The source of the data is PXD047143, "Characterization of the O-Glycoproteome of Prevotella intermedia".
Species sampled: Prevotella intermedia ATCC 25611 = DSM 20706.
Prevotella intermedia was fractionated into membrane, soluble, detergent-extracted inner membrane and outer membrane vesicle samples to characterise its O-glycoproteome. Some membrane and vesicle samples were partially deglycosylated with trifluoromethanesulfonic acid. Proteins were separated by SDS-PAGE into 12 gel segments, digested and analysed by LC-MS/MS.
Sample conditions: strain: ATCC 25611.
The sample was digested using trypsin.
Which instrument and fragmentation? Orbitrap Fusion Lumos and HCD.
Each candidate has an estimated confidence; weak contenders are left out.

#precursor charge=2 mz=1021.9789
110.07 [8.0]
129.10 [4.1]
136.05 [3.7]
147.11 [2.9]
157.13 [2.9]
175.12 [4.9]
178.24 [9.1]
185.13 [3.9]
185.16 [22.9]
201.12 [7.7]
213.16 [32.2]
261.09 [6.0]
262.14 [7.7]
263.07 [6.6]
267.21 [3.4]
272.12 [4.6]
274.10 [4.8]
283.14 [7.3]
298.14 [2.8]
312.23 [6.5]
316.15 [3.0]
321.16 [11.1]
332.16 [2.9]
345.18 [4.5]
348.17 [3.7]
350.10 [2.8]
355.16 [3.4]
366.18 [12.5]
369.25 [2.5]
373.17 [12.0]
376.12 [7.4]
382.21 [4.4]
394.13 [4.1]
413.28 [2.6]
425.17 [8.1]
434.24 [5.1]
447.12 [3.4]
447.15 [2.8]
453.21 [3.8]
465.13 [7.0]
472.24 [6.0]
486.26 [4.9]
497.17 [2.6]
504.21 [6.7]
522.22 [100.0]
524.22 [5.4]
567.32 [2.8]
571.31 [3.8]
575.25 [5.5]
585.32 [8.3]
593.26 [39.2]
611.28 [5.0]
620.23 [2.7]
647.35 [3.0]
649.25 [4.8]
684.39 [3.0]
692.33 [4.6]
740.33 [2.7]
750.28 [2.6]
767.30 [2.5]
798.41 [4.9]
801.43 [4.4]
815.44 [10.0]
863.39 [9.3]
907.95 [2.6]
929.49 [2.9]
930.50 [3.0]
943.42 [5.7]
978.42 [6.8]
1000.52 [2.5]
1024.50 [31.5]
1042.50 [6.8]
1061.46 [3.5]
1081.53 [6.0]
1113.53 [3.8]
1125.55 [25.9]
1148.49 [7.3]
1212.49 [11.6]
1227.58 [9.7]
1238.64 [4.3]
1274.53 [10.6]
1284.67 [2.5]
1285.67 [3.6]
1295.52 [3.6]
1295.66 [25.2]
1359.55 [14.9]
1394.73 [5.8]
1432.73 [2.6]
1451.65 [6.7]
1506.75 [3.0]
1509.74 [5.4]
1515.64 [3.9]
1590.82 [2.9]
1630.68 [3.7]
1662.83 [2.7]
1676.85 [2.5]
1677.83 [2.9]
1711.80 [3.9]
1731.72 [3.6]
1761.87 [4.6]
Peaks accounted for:
mz,ion
147.11,y1
262.14,y2
425.17,y3
522.22,y4
593.26,y5
692.33,y6
863.39,y8
978.42,y9
1212.49,y11
1359.55,y12
1515.64,y14
1630.68,y15
1731.72,y16
213.16,b2
312.23,b3
413.28,b4
585.32,b6
684.39,b7
129.10,y1-H2O
504.21,y4-H2O
575.25,y5-H2O
1061.46,y10-CH4SO
1148.49,y11-CH4SO
1451.65,y14-CH4SO
567.32,b6-H2O
185.16,a2
201.12,internal-VT
261.09,internal-PM[Dioxidation]
263.07,internal-M[Oxidation]D
272.12,internal-DGV
274.10,internal-TDG
298.14,internal-VTD-H2O
316.15,internal-VTD
350.10,internal-SM[Oxidation]D
373.17,internal-VTDG
376.12,internal-PM[Dioxidation]D
382.21,internal-NVAP
447.15,internal-APM[Dioxidation]D
497.17,internal-FSM[Oxidation]D
Possible peptides: {"IVVTDGVFSM[Oxidation]DGNVAPM[Dioxidation]DK": "90%"}
Formula: C86H139N21O32S2
Theoretical neutral mass: 2041.9336 Da
Precursor mass error: +4.7 ppm
Matched intensity: 53%
Bond coverage: 15 of 18
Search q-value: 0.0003
Order not shown by the fragments: I1-V2, S9-M10, G12-N13